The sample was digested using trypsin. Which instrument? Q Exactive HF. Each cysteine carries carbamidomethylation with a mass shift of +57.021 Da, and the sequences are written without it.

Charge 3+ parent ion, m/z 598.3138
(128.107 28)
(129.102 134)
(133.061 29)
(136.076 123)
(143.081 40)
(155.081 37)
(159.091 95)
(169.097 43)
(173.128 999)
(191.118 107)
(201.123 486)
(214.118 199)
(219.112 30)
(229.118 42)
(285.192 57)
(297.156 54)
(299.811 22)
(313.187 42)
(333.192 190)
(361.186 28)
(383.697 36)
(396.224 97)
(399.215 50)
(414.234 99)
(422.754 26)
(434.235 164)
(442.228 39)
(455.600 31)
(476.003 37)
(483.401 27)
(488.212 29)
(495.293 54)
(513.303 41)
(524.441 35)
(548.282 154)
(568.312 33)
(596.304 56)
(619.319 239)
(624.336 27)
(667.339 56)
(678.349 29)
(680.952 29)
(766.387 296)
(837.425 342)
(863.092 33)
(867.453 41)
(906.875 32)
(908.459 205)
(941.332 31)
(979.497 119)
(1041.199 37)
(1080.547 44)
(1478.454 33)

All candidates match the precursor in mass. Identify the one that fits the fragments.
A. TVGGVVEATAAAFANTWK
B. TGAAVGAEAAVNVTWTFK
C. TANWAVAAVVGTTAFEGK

Option: A; peptide: TVGGVVEATAAAFANTWK. Count of matched b and y ions: 13 for A, 0 for B and 0 for C.

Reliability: almost certain, 99%
Matched peaks: y1-H2O at 129.10; internal AA at 143.08; Imm-W at 159.09; a2 at 173.13; internal AF-CO at 191.12; b2 at 201.12; internal VGG at 214.12; internal AF at 219.11; internal VE at 229.12; b4-H2O at 297.16; internal VGGV at 313.19; y2 at 333.19; internal AAAF at 361.19; y6++ at 383.70; b5-H2O at 396.22; b5 at 414.23; y3 at 434.24; b6-H2O at 495.29; b6 at 513.30; y4 at 548.28; y5 at 619.32; b7-H2O at 624.34; y6 at 766.39; y7 at 837.43; b10-H2O at 867.45; y8 at 908.46; y9 at 979.50; y10 at 1080.55